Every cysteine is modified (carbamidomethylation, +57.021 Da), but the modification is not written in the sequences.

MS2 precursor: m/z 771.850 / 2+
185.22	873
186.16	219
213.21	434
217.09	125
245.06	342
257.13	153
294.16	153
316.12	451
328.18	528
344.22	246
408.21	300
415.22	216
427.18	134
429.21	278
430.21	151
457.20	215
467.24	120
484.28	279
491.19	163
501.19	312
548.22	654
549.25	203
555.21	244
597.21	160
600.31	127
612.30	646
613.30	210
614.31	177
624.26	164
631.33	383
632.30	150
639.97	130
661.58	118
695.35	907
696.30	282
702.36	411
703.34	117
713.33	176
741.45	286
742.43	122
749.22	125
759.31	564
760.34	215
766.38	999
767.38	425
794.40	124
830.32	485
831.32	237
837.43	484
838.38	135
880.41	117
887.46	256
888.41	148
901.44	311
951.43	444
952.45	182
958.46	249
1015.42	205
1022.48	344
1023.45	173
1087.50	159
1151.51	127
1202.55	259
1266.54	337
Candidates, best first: {"IVDEANAAFGM[Oxidation]NM[Oxidation]K": "99%"}
PTMs: oxidation on M11 and oxidation on M13; Chemical formula: C64H103N17O23S2; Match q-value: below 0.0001; From protein: heme oxygenase (biliverdin-producing) (Tery_0335, Q119L5); Position in protein: 189-202; Neutral mass: 1541.685 Da; Order not fixed by the main ion series: I1-V2, M13-K14
Peaks accounted for:
* 294.16 = y2
* 408.21 = y3
* 555.21 = y4
* 612.30 = y5
* 759.31 = y6
* 830.32 = y7
* 901.44 = y8
* 1015.42 = y9
* 213.21 = b2
* 328.18 = b3
* 457.20 = b4
* 713.33 = b7
* 624.26 = b6-H2O
* 695.35 = b7-H2O
* 766.38 = b8-H2O
* 185.22 = a2
* 429.21 = a4
* 613.30 = y5 isotope
* 760.34 = y6 isotope
* 767.38 = b8-H2O isotope
* 831.32 = y7 isotope

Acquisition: Sample species: Trichodesmium erythraeum IMS101. Recorded for this sample: strain: IMS101. Enzyme: trypsin. The mass spectrometer was Orbitrap Fusion. Expect fragment mass errors of up to 0.5 m/z.